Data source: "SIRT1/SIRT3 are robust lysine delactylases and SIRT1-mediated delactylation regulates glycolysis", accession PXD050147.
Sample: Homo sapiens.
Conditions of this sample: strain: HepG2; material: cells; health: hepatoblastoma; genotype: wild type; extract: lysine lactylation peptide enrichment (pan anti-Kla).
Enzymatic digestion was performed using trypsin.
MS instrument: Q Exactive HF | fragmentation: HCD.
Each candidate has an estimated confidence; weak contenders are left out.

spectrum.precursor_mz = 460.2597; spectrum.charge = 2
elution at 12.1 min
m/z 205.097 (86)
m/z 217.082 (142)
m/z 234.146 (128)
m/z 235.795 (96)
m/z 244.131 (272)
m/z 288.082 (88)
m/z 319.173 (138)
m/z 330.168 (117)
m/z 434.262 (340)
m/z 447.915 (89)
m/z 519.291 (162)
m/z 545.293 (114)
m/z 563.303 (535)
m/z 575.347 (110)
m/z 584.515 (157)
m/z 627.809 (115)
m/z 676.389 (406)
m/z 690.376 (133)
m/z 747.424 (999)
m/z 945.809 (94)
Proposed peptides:
  TAALEK(+72.02)SK (confidence 75%)
Measured neutral mass: 918.505 Da
Fragment ions:
747.424  y6
563.303  y4
676.389  y5
434.262  y3
244.131  b3
234.146  y2
330.168  EK(+72.02) internal
545.293  y4-H2O